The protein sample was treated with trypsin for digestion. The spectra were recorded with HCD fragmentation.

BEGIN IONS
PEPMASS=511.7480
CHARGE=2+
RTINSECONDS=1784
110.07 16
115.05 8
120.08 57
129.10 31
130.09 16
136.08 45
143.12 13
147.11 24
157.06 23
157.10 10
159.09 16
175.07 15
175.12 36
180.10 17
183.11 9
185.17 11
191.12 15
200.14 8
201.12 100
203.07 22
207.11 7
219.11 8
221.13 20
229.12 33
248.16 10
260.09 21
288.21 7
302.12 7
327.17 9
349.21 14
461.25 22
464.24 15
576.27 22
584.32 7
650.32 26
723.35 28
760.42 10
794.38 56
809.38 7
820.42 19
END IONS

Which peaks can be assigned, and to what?
m/z 175.12: y1
m/z 461.25: y4
m/z 576.27: y5
m/z 723.35: y6
m/z 794.38: y7
m/z 229.12: b2
m/z 201.12: a2
m/z 191.12: internal AF-CO
m/z 219.11: internal AF
m/z 120.08: Imm-F

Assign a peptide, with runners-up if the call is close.
  DIAFDQASR | very high, 99%

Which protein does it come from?
RuBisCO large subunit-binding protein subunit alpha, chloroplastic (CFC21_081117, A0A9R1L3L2), residues 52 to 60 (not unique: other genes encoding it, 2).

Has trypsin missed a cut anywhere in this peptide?
The peptide contains none.

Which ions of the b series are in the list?
b2.

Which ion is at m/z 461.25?
At m/z 461.25 the ion is y4, which denotes the last 4 residues (QASR), charge 1+.